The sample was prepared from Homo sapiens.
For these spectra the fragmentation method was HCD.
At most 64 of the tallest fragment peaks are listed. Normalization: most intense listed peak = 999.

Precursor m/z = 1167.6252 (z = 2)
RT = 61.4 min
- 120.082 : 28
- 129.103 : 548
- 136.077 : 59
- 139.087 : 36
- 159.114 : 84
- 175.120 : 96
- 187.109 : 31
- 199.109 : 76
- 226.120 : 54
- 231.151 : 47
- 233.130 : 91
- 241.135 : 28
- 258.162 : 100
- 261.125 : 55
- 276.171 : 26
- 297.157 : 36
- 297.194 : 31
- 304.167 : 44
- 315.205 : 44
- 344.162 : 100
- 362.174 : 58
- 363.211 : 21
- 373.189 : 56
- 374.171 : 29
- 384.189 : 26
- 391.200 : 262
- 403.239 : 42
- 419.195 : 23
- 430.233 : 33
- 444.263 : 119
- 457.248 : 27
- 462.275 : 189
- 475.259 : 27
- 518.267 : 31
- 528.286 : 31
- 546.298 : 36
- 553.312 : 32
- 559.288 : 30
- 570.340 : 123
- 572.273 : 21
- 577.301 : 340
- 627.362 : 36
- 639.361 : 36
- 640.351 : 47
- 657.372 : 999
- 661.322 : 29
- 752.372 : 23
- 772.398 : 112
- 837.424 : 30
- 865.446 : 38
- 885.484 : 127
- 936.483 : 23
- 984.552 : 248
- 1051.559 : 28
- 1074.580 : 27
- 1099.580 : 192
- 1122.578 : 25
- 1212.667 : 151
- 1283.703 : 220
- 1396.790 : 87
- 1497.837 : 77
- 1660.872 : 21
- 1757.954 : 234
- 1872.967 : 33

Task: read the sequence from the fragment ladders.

Precursor (2+) at m/z 1167.6252: neutral mass 2333.236 Da.

We read the y series from the C-terminus, starting from water plus a proton (19.018):
y1 175.120: +156.102 = R
y(n) 570.340: +395.220 = a stretch that the mass alone does not identify
y(n) 657.372: +87.032 = S
y(n) 772.398: +115.026 = D
y(n) 885.484: +113.086 = L/I
y(n) 984.552: +99.068 = V
y(n) 1099.580: +115.028 = D
y(n) 1212.667: +113.087 = L/I
y(n) 1283.703: +71.036 = A
y(n) 1396.790: +113.087 = L/I
y(n) 1497.837: +101.047 = T
y(n) 1757.954: +260.117 = a gap that may be L/I + M(+15.99), or P + Y (this step gives no order)
y(n) 1872.967: +115.013 = D
Spacing between the final y ion and MH+: 461.28 = a stretch that the mass alone does not identify

Starting from a proton (1.007), the b series reads from the N-terminus:
b2 187.109: +186.102 = a gap that may be S + V (this step gives no order)
b3 315.205: +128.096 = K
b4 462.275: +147.070 = F
b5 577.301: +115.026 = D
b7 837.424: +260.123 = a gap that may be L/I + M(+15.99), or P + Y (this step gives no order)
b9 1051.559: +214.135 = a gap that may be L/I + T (this step gives no order)

Combined: <gap 186.102>KFD<gap 260.123>TLALDVLDS<gap 395.220>R. These steps give only the mass of each gap. Leu and Ile weigh the same, so both are written L.

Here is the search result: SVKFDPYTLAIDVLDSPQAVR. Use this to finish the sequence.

186.102 Da is SV, whose residues add up to 186.100.
260.123 Da is PY, whose residues add up to 260.116.
395.220 Da is PQAV, whose residues add up to 395.217.
Its calculated mass is 2333.227 Da, and the precursor gives 2333.236.

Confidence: confident, 99%
Fragment matches: 175.120 is y1+ +R, 570.340 is y5+, 657.372 is y6+ +S, 772.398 is y7+ +D, 885.484 is y8+ +L, 984.552 is y9+ +V, 1099.580 is y10+ +D, 1212.667 is y11+ +I, 1283.703 is y12+ +A, 1396.790 is y13+ +L, 1497.837 is y14+ +T, 1757.954 is y16+ +PY, 1872.967 is y17+ +D, 1074.580 is y19++ +KF, 187.109 is b2+ +SV, 315.205 is b3+ +K, 462.275 is b4+ +F, 577.301 is b5+ +D, 837.424 is b7+ +PY, 1051.559 is b9+ +TL, 553.312 is y5-NH3+, 639.361 is y6-H2O+, 640.351 is y6-NH3+, 297.194 is b3-H2O+, 444.263 is b4-H2O+, 559.288 is b5-H2O+, 159.114 is a2+, 226.120 is internal PQ, 233.130 is internal PY-CO, 261.125 is internal PY, 276.171 is internal KF, 297.157 is internal PQA, 344.162 is internal PYT-H2O, 362.174 is internal PYT, 384.189 is internal SPQA, 391.200 is internal KFD, 475.259 is internal PYTL, 546.298 is internal PYTLA, 120.082 is immonium F, 136.077 is immonium Y